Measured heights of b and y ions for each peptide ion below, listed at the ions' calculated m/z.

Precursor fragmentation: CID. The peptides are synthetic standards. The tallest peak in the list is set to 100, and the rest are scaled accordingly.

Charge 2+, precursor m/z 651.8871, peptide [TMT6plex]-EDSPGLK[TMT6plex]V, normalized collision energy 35
359.2128 12 b1
474.2397 100 b2
475.3441 36 y2
561.2718 23 b3
588.4282 4 y3
593.3476 56 b7++
645.4497 6 y4
715.3460 4 b5
742.5024 32 y5
828.4301 8 b6
829.5345 78 y6
944.5614 12 y7

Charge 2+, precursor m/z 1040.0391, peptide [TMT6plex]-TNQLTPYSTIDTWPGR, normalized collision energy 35
329.1932 7 y3
331.2179 2 b1
445.2608 8 b2
515.2725 8 y4
573.3194 28 b3
598.2908 2 y10++
616.3202 100 y5
686.4034 33 b4
731.3471 8 y6
787.4511 58 b5
844.4312 4 y7
945.4789 6 y8
1032.5109 4 y9
1047.5673 5 b7
1134.5992 4 b8
1195.5742 4 y10
1235.6470 4 b9
1292.6270 84 y11
1348.7310 6 b10
1393.6747 27 y12
1463.7579 62 b11
1506.7587 12 y13
1564.8057 6 b12
1634.8173 3 y14
1748.8602 7 y15
1750.8849 6 b13
1904.9591 2 b15

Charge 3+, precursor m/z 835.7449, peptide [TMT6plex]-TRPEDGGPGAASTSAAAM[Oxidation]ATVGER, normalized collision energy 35
357.2108 12 b4++
361.1830 12 y3
414.7243 100 b5++
460.2514 12 y4
548.7828 25 b9++
561.2991 12 y5
584.3718 62 b3
619.8200 88 b11++
632.3362 38 y6
663.3360 50 b12++
705.3381 50 y15++
713.8598 38 b13++
779.3716 38 y7
792.8944 75 b15++
810.8859 12 y18++
828.4413 25 b5
850.4088 38 y8
863.9315 38 b17++
921.4459 38 y9
937.4492 25 b18++
942.4843 12 b7
972.9678 25 b19++
992.4830 25 y10
1073.0259 12 b21++
1079.5150 38 y11
1167.5956 25 b10
1180.5626 25 y12
1267.5947 25 y13
1677.7861 25 y19

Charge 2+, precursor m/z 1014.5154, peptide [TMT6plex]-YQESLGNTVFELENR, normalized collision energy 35
289.1619 14 y2
393.2336 42 b1
418.2045 6 y3
504.2614 8 y8++
521.2921 31 b2
531.2885 67 y4
589.7936 8 y10++
650.3347 81 b3
660.3311 17 y5
689.8517 22 y12++
737.3668 72 b4
807.3995 64 y6
818.4023 6 y14++
850.4508 83 b5
906.4680 31 y7
907.4723 50 b6
1007.5156 3 y8
1021.5152 17 b7
1121.5586 36 y9
1122.5629 39 b8
1178.5801 100 y10
1221.6312 56 b9
1291.6641 39 y11
1368.6997 39 b10
1378.6962 92 y12
1497.7423 56 b11
1507.7388 25 y13
1610.8263 11 b12
1635.7972 19 y14
1739.8689 22 b13
1853.9119 14 b14

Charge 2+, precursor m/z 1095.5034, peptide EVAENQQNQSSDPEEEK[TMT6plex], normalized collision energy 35
376.2757 10 y1
505.3183 10 y2
543.2409 2 b5
634.3609 15 y3
671.2995 2 b6
763.4035 4 y4
799.3581 6 b7
824.3866 3 y12++
860.4563 100 y5
881.4081 11 y13++
913.4010 6 b8
945.9294 8 y14++
975.4832 27 y6
981.4479 16 y15++
1030.9822 2 y16++
1041.4596 14 b9
1062.5153 20 y7
1149.5472 37 y8
1215.5237 3 b11
1277.6058 9 y9
1330.5505 18 b12
1391.6488 17 y10
1519.7074 7 y11
1647.7660 1 y12

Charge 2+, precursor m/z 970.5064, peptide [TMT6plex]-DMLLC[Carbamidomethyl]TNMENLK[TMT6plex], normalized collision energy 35
345.1971 43 b1
376.2757 42 y1
476.2376 51 b2
489.3598 19 y2
539.7919 2 y7++
589.3217 84 b3
603.4027 42 y3
702.4058 73 b4
732.4453 28 y4
798.4115 2 y11++
862.4364 39 b5
863.4858 36 y5
963.4841 1 b6
977.5287 20 y6
1077.5270 26 b7
1078.5764 61 y7
1208.5675 18 b8
1238.6071 100 y8
1337.6101 35 b9
1351.6912 66 y9
1451.6531 23 b10
1464.7751 27 y10
1564.7371 31 b11
1595.8157 35 y11

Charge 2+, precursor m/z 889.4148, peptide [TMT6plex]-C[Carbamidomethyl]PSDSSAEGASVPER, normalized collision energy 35
390.2009 40 b1
401.2143 11 y3
458.2302 1 y9++
500.2827 3 y4
574.2856 3 b3
587.3148 5 y5
658.3519 2 y6
689.3126 85 b4
694.8181 2 y14++
715.3734 40 y7
776.3446 5 b5
844.4159 8 y8
863.3766 5 b6
915.4531 5 y9
934.4138 7 b7
1002.4850 7 y10
1063.4563 25 b8
1089.5171 100 y11
1120.4778 3 b9
1191.5149 6 b10
1204.5441 5 y12
1278.5470 8 b11
1291.5760 3 y13
1377.6154 12 b12
1388.6288 72 y14
1603.7107 8 b14

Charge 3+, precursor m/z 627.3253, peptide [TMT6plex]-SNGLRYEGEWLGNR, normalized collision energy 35
230.1373 15 y4++
289.1619 4 y2
317.2022 4 b1
346.1833 13 y3
379.2296 37 b5++
416.2090 4 y7++
431.2452 4 b2
459.2674 20 y4
460.7612 26 b6++
488.2666 17 b3
525.2825 48 b7++
553.7932 17 b8++
562.2620 11 y9++
601.3507 35 b4
618.3145 54 b9++
640.3126 4 y10++
645.3467 52 y5
696.8546 4 y11++
711.3542 70 b10++
725.3653 13 y12++
757.4518 7 b5
767.8962 61 b11++
774.3893 11 y6
782.3868 15 y13++
796.4069 46 b12++
831.4108 67 y7
853.4284 100 b13++
920.5151 4 b6
960.4534 13 y8
1106.5792 2 b8
1123.5167 17 y9
1235.6218 2 b9

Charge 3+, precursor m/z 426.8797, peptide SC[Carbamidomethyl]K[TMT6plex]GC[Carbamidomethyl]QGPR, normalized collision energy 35
175.1190 1 y1
248.0699 15 b2
272.1717 4 y2
303.1676 11 b3++
309.1448 2 y5++
329.1932 17 y3
331.6783 5 b4++
337.6556 2 y6++
411.6936 21 b5++
457.2518 20 y4
475.7229 5 b6++
504.2336 2 b7++
516.2845 100 y7++
552.7600 2 b8++
596.2999 3 y8++
605.3278 2 b3
617.2824 5 y5
662.3493 2 b4
674.3039 18 y6

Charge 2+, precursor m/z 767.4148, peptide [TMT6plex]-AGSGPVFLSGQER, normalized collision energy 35
301.2073 29 b1
304.1616 4 y2
345.1825 2 y6++
358.2288 21 b2
418.7167 3 y7++
432.2201 2 y3
445.2608 43 b3
489.2416 28 y4
502.2823 39 b4
516.7773 3 y9++
545.2880 1 y10++
576.2736 36 y5
588.8040 1 y11++
599.3350 9 b5
617.3148 3 y12++
689.3577 35 y6
698.4034 91 b6
836.4261 45 y7
845.4719 100 b7
935.4945 6 y8
958.5559 74 b8
1032.5472 52 y9
1045.5880 41 b9
1089.5687 55 y10
1102.6094 13 b10
1176.6007 24 y11
1230.6680 17 b11
1233.6222 75 y12
1359.7106 45 b12

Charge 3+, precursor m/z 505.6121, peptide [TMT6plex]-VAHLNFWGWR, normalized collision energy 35
175.1190 3 y1
269.1710 48 b3++
325.7130 25 b4++
329.2386 4 b1
361.1983 3 y2
376.1874 3 y5++
382.7345 100 b5++
400.2757 26 b2
418.2197 37 y3
433.2088 3 y6++
456.2687 29 b6++
489.7509 14 y7++
537.3347 78 b3
549.3083 9 b7++
558.2803 2 y8++
577.8190 11 b8++
604.2991 44 y4
650.4187 6 b4
670.8587 4 b9++
751.3674 41 y5
764.4617 2 b5
865.4104 43 y6
978.4944 5 y7

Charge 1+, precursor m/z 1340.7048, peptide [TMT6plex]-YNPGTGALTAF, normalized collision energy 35
393.2336 10 b1
507.2765 77 b2
604.3292 10 b3
661.3507 15 b4
737.3828 3 y8
762.3984 36 b5
819.4199 41 b6
834.4356 72 y9
890.4570 100 b7
948.4785 15 y10
1003.5410 87 b8
1104.5887 67 b9
1175.6259 64 b10

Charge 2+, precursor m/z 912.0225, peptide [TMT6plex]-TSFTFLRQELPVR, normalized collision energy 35
331.2179 6 b1
371.2401 13 y3
418.2499 4 b2
484.3242 96 y4
565.3184 4 b3
613.3668 4 y5
666.3660 8 b4
670.3640 15 b9++
703.4012 9 y11++
726.9061 25 b10++
741.4254 17 y6
746.9172 9 y12++
775.4324 9 b11++
813.4344 11 b5
824.9666 40 b12++
897.5265 19 y7
926.5185 8 b6
1010.6105 6 y8
1082.6196 11 b7
1157.6790 4 y9
1210.6782 6 b8
1258.7267 2 y10
1339.7208 100 b9
1452.8048 26 b10
1648.9260 43 b12

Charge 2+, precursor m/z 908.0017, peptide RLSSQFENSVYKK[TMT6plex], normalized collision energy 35
360.1954 2 b6++
376.2757 21 y1
572.3151 3 b5
574.7884 10 b10++
622.3478 1 y8++
656.3200 6 b11++
667.4340 1 y3
719.3835 5 b6
720.3675 7 b12++
729.8931 1 y10++
766.5024 100 y4
773.4092 11 y11++
829.9512 6 y12++
848.4261 2 b7
853.5345 4 y5
1049.5011 82 b9
1243.6884 18 y8
1439.7278 5 b12
1458.7791 2 y10
1658.8951 10 y12